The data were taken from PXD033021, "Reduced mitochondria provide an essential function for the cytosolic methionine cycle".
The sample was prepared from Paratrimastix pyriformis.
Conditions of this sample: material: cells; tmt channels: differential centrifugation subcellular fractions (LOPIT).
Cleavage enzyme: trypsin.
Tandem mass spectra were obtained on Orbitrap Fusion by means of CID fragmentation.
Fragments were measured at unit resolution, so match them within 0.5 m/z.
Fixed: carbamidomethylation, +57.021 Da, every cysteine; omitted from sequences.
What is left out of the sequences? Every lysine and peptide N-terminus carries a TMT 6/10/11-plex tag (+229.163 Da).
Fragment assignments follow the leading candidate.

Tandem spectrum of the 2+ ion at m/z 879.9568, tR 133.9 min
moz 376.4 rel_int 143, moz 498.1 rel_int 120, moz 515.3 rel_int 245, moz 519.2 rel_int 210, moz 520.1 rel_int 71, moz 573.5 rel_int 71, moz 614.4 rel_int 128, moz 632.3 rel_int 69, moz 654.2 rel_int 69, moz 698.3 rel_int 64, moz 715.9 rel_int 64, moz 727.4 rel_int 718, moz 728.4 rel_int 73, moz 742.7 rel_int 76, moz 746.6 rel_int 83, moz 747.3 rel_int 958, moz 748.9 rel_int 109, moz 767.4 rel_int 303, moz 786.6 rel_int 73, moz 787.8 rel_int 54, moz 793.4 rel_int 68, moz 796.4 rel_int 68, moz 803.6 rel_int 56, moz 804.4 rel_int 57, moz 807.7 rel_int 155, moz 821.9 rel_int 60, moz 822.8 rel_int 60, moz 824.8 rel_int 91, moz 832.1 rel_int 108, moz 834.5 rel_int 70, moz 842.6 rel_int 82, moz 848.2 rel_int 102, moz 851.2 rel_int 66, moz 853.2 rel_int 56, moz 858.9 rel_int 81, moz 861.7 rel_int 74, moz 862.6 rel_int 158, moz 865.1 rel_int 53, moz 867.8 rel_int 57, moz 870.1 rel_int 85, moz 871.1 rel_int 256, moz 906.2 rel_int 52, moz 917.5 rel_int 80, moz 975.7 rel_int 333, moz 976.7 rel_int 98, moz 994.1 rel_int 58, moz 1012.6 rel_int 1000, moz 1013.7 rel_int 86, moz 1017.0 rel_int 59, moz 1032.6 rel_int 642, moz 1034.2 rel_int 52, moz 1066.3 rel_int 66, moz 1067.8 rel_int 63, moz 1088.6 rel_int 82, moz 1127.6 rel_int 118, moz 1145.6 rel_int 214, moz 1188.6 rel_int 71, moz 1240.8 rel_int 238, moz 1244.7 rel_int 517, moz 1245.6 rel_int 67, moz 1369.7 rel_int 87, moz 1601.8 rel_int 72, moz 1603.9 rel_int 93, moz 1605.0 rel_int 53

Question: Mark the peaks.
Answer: 515.3: y4, 727.4: y6, 842.6: y7, 1012.6: y9, 1127.6: y10, 1240.8: y11, 1369.7: y12, 519.2: b2, 632.3: b3, 747.3: b4, 804.4: b5, 917.5: b6, 1032.6: b7, 1145.6: b8, 1244.7: b9, 614.4: y5 or b3-18, 871.1: parent-18^2, 520.1: b2 M+1, 728.4: y6 M+1, 1013.7: y9 M+1, 1245.6: b9 M+1

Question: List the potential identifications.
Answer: CELDGIDIVPWGR
Confidence: 99%

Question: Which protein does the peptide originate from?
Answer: Cap-specific mRNA (nucleoside-2'-O-)-methyltransferase 2 (PAPYR_4850, A0ABQ8UJA4), residues 137 to 149.

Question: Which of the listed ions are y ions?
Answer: y4, y6, y7, y9, y10, y11 and y12.